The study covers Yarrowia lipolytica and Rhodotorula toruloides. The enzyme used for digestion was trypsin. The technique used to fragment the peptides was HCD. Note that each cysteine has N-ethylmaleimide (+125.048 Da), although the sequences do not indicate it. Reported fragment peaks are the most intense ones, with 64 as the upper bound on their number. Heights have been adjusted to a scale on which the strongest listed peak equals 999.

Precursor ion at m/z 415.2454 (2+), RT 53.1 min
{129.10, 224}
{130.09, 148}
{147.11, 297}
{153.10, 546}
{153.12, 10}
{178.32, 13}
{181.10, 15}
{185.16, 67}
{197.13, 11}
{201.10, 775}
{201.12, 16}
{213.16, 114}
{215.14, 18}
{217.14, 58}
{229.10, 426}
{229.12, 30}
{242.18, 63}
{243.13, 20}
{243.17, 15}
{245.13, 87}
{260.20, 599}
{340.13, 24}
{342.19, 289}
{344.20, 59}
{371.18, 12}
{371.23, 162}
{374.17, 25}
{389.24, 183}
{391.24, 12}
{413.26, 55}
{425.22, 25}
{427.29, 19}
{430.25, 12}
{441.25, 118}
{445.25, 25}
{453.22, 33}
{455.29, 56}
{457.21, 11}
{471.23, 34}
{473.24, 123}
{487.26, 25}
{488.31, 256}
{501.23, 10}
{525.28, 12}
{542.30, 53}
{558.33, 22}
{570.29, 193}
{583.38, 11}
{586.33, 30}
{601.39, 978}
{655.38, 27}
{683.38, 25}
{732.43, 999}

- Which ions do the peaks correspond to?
  y6 = 732.43 | y5 = 601.39 | a2 = 201.10 | y2 = 260.20 | b2 = 229.10 | y1 = 147.11 | y4 = 488.31 | y1-H2O = 129.10 | b5 = 570.29 | y3 = 389.24 | y3-H2O = 371.23 | y1-NH3 = 130.09 | MLVE internal = 473.24 | b4 = 441.25 | LV internal = 213.16 | ML internal = 245.13 | LV-CO internal = 185.16 | y2-H2O = 242.18 | MLV internal = 344.20 | ML-CO internal = 217.14 | LVEL internal = 455.29 | a4 = 413.26 | a5 = 542.30 | VE internal = 229.12 | a6 = 655.38 | b6 = 683.38 | EL internal = 243.13 | EL-CO internal = 215.14 | VE-CO internal = 201.12 | y2-NH3 = 243.17 | y5-H2O = 583.38

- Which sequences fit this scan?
  1) PMLVELK	near certain

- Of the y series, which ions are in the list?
  y1, y2, y3, y4, y5 and y6.

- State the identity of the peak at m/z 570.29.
  The m/z 570.29 peak is b5, meaning the first 5 residues (PMLVE), charge 1+.

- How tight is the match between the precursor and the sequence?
  The deviation from the calculated m/z of 415.2462 is -2.0 ppm.

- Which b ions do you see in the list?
  b2, b4, b5 and b6.